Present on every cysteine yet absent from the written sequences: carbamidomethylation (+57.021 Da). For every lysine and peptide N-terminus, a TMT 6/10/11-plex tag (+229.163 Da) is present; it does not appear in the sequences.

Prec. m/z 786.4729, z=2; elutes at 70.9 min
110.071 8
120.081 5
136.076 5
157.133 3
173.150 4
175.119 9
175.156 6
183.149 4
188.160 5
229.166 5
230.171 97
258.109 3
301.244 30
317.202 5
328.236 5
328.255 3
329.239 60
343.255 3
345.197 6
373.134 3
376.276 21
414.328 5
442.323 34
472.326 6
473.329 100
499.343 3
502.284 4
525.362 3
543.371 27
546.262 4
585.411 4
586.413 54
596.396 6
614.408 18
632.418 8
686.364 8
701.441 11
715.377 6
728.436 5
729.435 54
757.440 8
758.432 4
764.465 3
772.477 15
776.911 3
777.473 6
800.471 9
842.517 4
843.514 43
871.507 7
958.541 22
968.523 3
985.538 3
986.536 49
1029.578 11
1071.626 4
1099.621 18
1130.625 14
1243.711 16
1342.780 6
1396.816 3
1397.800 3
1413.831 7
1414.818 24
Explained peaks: y1 376.276, y2 473.329, y3 586.413, y4 701.441, y5 772.477, y6 843.514, y7 958.541, y8 1029.578, y9 1130.625, y10 1243.711, b1 329.239, b2 442.323, b3 543.371, b4 614.408, b5 729.435, b6 800.471, b7 871.507, b8 986.536, b9 1099.621, b3-H2O 525.362, b4-H2O 596.396, b8-H2O 968.523, a1 301.244, a2 414.328, a9 1071.626, p-H2O++ 777.473, internal AN[+0.9840]A 258.109, internal N[+0.9840]AAD 373.134, cleaved tag 230.171
Best hit: VLTAN[+0.9840]AADLPK (high)
PTMs: deamidation on N5 | Monoisotopic mass: 1570.9336 Da | Explained intensity: 79% | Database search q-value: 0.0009

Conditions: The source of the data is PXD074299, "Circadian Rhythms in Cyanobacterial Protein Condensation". Sample: Synechococcus elongatus PCC 7942 = FACHB-805. Sample conditions: strain: PCC 7942; time: dawn; extract: soluble supernatant fraction. The peptides come from proteins digested with trypsin. Peptides were fragmented with HCD and the spectra were recorded on Orbitrap Fusion Lumos.